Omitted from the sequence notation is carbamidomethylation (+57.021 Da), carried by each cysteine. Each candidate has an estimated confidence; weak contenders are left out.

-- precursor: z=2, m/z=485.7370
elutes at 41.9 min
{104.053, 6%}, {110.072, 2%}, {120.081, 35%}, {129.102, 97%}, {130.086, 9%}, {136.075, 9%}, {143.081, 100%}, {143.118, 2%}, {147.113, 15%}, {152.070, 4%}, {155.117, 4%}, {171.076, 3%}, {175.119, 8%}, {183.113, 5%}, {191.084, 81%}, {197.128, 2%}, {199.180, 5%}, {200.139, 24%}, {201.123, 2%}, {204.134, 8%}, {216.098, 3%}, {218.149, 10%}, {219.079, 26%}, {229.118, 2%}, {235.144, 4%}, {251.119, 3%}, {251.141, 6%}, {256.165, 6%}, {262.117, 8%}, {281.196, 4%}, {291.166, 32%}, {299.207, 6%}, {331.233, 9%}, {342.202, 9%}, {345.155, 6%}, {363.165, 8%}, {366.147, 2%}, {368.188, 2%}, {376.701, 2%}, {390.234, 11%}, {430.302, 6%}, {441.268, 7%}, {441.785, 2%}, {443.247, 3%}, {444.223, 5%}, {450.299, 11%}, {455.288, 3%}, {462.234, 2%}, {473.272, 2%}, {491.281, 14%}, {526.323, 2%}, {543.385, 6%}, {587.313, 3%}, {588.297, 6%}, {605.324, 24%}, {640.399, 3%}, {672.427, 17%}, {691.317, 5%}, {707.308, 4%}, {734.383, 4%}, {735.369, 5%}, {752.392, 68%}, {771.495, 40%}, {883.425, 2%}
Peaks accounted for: 147.113 is y1 | 204.134 is y2 | 291.166 is y3 | 390.234 is y4 | 491.281 is y5 | 605.324 is y6 | 752.392 is y7 | 376.701 is y7++ | 883.425 is y8 | 219.079 is b2 | 366.147 is b3 | 129.102 is y1-H2O | 130.086 is y1-NH3 | 473.272 is y5-H2O | 587.313 is y6-H2O | 588.297 is y6-NH3 | 734.383 is y7-H2O | 735.369 is y7-NH3 | 368.188 is y7-NH3++ | 191.084 is a2 | 183.113 is internal TV-H2O | 201.123 is internal TV | 216.098 is internal NT | 262.117 is internal FN | 345.155 is internal FNT-H2O | 363.165 is internal FNT | 462.234 is internal FNTV | 104.053 is Imm-M | 120.081 is Imm-F
Candidates:
#1 SMFNTVSGK, very high, 99%
Monoisotopic mass: 969.4590 Da | Backbone bonds with an ion: 8 of 8 | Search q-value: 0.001 | Observed mass: 969.459 Da | Residues the ladder does not order: none

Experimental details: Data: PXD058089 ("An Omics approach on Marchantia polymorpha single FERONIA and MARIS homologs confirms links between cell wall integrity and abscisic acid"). Origin (species): Marchantia polymorpha. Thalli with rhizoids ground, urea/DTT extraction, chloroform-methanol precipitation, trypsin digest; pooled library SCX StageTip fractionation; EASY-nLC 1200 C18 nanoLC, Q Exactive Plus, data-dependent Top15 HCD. The protease used was trypsin. Spectra from Q Exactive Plus, fragmentation method HCD.